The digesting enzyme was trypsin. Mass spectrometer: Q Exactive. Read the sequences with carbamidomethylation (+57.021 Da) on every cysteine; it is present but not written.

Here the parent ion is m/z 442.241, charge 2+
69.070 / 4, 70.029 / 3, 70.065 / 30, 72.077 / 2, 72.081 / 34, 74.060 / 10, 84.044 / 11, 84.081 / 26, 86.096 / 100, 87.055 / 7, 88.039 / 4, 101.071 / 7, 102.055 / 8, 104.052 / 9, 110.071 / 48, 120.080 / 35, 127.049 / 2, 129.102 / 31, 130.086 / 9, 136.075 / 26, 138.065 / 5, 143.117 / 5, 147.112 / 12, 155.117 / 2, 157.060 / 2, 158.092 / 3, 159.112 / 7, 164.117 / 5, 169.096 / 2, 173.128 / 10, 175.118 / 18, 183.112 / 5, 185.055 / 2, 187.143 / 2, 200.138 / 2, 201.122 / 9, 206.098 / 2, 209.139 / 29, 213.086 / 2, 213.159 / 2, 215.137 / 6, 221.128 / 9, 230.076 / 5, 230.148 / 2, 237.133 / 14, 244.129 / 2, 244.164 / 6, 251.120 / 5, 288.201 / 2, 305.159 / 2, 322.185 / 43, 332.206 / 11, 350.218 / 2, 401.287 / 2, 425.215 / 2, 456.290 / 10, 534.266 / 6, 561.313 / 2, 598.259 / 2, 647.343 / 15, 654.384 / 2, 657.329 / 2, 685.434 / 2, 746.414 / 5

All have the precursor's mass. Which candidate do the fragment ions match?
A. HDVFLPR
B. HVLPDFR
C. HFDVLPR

HVLPDFR (B). Matched b and y ion counts: 2 for A, 7 for B and 2 for C.

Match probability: 0.99
Annotated peaks:
- 86.096: L/I immonium
- 110.071: H immonium
- 322.185: y2
- 120.080: F immonium
- 72.081: V immonium
- 70.065: P immonium
- 209.139: a2
- 175.118: y1
- 647.343: y5
- 237.133: b2
- 332.206: b3-H2O
- 534.266: y4
- 746.414: y6
- 88.039: D immonium
- 158.092: y1-NH3
- 305.159: y2-NH3
- 213.086: internal PD
- 213.159: internal VL
- 350.218: b3